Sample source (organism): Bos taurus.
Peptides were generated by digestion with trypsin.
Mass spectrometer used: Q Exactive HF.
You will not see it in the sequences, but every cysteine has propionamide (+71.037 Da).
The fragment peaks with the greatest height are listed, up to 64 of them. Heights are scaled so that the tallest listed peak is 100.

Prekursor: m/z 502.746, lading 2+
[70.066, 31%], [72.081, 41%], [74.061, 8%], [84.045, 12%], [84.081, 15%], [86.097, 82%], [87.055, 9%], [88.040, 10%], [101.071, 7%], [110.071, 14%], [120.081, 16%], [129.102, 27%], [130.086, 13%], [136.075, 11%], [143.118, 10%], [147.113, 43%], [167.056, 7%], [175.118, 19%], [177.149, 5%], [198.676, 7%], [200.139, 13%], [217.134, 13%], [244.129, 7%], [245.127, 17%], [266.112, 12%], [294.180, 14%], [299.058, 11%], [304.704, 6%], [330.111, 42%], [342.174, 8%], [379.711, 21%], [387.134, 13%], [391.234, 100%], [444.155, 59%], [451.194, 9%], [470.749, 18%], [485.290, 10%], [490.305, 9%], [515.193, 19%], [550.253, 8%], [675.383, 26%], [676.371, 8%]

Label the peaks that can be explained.
147.113 is y1 +K | 294.180 is y2 +F | 391.234 is y3 +P | 490.305 is y4 +V | 675.383 is y7 +GGA | 330.111 is b3 +[-17.0265]-QAM[+15.9949] | 387.134 is b4 +G | 444.155 is b5 +G | 515.193 is b6 +A | 129.102 is y1-H2O | 130.086 is y1-NH3 | 266.112 is b3-CH4SO | 451.194 is b6-CH4SO | 84.045 is a1 | 470.749 is prec-CH4SO^2+ | 217.134 is internal PF-CO | 245.127 is internal PF | 70.066 is imm(P) | 72.081 is imm(V) | 84.081 is imm(K-NH3) | 101.071 is imm(Q) | 120.081 is imm(F)

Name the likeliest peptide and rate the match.
[-17.0265]-QAM[+15.9949]GGAVPFK (confident)

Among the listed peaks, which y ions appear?
y1, y2, y3, y4 and y7.

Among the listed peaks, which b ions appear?
b3, b4, b5 and b6.

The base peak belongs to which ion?
You are looking at y3 at m/z 391.234, which corresponds to the last 3 residues (PFK), charge 1+.